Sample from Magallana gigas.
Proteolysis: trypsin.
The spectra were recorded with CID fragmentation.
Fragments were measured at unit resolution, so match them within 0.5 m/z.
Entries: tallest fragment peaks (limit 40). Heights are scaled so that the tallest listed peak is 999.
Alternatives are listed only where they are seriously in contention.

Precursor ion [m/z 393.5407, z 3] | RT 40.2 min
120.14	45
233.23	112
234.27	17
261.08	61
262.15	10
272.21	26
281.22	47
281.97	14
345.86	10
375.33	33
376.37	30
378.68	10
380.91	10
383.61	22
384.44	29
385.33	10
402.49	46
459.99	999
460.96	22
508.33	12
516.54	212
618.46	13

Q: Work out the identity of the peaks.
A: 375.33 is y3, 402.49 is y7++, 459.99 is y8++, 516.54 is y9++, 261.08 is b2, 233.23 is a2

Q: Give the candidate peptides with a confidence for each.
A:
- FLDISNNDLK, probability 99%

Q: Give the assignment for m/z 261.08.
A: The ion at m/z 261.08 is b2, corresponding to the first 2 residues (FL), charge 1+.

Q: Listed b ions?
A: b2.

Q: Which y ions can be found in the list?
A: y3, y7, y8 and y9.